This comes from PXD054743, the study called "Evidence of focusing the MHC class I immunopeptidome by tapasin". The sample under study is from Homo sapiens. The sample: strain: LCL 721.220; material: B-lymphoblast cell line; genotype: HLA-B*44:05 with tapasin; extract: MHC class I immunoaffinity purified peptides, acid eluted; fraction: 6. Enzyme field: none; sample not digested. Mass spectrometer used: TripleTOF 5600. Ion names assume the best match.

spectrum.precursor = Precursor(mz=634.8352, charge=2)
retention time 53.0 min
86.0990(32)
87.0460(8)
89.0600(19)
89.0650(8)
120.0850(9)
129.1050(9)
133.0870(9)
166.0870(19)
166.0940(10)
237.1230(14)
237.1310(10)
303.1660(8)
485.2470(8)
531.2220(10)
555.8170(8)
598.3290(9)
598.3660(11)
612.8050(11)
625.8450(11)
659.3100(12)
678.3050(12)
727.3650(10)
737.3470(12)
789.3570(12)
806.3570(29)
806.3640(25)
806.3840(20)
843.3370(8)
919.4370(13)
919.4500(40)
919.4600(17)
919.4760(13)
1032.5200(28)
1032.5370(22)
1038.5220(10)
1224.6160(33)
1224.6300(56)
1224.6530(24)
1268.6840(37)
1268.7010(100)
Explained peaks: 166.0870 y1 +F, 237.1230 y2 +A, 678.3050 b5, 806.3640 b6 +Q, 919.4500 b7 +I, 1032.5370 b8 +L, 86.0990 imm L/I
Putative peptide: KEQYEQILAF [confident, 99%]
Chemical formula: C59H89N13O18
Mass error: +8.7 ppm
Bond coverage: 5 of 9
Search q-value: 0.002
Precursor neutral mass: 1267.656 Da
Residues whose order the peaks leave open: K1-E5